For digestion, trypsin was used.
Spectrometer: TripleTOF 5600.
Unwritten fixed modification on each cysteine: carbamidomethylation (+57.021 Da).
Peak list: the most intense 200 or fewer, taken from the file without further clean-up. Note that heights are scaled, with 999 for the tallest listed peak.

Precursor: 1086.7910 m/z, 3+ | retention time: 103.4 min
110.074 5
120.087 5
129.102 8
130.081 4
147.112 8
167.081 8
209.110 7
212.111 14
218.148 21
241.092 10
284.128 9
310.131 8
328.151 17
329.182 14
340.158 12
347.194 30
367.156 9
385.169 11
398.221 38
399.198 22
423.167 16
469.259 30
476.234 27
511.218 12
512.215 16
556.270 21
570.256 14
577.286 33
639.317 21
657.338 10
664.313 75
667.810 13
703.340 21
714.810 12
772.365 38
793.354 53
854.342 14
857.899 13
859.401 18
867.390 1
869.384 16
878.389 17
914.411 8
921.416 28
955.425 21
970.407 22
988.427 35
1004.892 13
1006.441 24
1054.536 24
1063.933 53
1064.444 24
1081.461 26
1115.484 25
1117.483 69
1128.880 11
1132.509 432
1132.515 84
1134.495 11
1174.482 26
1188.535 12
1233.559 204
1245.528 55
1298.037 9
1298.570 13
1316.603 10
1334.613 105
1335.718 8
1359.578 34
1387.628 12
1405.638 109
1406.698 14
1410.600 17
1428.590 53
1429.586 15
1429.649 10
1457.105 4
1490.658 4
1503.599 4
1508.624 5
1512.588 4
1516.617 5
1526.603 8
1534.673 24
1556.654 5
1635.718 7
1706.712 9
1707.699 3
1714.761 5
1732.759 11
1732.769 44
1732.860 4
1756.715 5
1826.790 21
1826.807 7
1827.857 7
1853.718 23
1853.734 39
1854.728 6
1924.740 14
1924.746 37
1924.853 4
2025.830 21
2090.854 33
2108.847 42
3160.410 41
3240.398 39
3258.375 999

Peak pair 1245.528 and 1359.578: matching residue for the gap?
Taking the difference yields 114.050, in agreement with asparagine (N), residue mass 114.043.

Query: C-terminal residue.
K (lysine).

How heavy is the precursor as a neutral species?
First m/z − 1.00728, then × 3: 3257.351 Da.

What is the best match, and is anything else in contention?
FLHASTDSEEGANS(ph)PTEATTPNQESTEEAK
Estimated confidence: firm, 99%

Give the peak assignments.
3258.375 = p, 1132.509 = y10, 1233.559 = y11, 1405.638 = y13, 1334.613 = y12, 664.313 = y6, 1117.483 = b10, 1245.528 = b12, 1063.933 = b20++, 793.354 = y7, 1428.590 = b14-H3PO4, 1732.769 = y16, 2108.847 = b20-H2O, 398.221 = b3, 772.365 = b7, 1924.746 = b18, 988.427 = b9, 1359.578 = b13, 577.286 = y5, 347.194 = y3, 469.259 = b4, 921.416 = y8, 476.234 = y4, 1174.482 = b11, 1115.484 = y10-NH3, 1064.444 = b20++ M+1, 1534.673 = y14, 1853.718 = b17, 970.407 = b9-H2O, 639.317 = b6-H2O, 703.340 = y13++, 1826.790 = b18-H3PO4, 218.148 = y2, 2025.830 = b19, 859.401 = b8, 878.389 = b17-H3PO4++, 328.151 = internal PTE, 1429.586 = b14-H3PO4 M+1, 329.182 = y3-H2O, 854.342 = b16-NH3++, 857.899 = y16-H2O++, 667.810 = y12++, 1004.892 = b19-NH3++, 1387.628 = y13-H2O, 714.810 = b14-H3PO4++, 657.338 = b6, 1316.603 = y12-H2O, 1298.037 = b24++, 1526.603 = b14, 129.102 = y1-H2O, 147.112 = y1, 1635.718 = y15, 1854.728 = b17 M+1, 110.074 = H immonium, 1556.654 = b29++, 1714.761 = y16-H2O, 1512.588 = b28-NH3++

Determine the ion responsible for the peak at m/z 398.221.
That peak, m/z 398.221, is b3: the first 3 residues (FLH), charge 1+.

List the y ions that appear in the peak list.
y1, y2, y3, y4, y5, y6, y7, y8, y10, y11, y12, y13, y14, y15 and y16.